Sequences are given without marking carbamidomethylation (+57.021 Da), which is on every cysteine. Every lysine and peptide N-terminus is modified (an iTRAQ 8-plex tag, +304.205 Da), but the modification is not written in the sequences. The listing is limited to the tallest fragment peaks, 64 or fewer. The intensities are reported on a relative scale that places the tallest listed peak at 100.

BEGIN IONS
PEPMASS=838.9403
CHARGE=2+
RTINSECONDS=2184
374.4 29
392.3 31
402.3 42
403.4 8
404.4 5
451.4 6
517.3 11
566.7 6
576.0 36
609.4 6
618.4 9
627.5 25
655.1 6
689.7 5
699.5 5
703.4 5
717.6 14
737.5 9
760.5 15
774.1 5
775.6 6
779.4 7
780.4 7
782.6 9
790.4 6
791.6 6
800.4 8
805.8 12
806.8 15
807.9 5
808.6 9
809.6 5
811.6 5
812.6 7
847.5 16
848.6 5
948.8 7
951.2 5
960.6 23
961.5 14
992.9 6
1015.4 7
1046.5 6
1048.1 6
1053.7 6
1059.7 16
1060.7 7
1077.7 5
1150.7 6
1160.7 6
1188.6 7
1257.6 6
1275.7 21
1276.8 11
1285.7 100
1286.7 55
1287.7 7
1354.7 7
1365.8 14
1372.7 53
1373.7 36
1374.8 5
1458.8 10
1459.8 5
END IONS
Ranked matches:
1. SPEVLSGGEDGAVR - firm, 99%
Mods: only the fixed ones; Elemental formula: C63[13C]7H117N20[15N]O26; Calculated mass: 1675.8684 Da; Precursor mass error: -1.4 ppm; Explained intensity: 50%; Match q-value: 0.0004; Observed mass: 1675.866 Da
Fragment matches: 402.3 is y4 | 517.3 is y5 | 703.4 is y7 | 760.5 is y8 | 847.5 is y9 | 960.6 is y10 | 1059.7 is y11 | 1188.6 is y12 | 1285.7 is y13 | 392.3 is b1 | 618.4 is b3 | 717.6 is b4 | 1160.7 is b9 | 1275.7 is b10 | 699.5 is b4-H2O | 812.6 is b5-H2O | 1257.6 is b10-H2O | 403.4 is y4 isotope | 848.6 is y9 isotope | 961.5 is y10 isotope | 1060.7 is y11 isotope | 1276.8 is b10 isotope | 1286.7 is y13 isotope

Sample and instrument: Species: Rattus rattus. Experimental condition: material: INS-1E insulinoma cells; strain: INS-1E. Digestion enzyme: trypsin. How were the spectra acquired? On LTQ Orbitrap Velos, using CID. The fragment scans are low resolution (about ±0.5 m/z).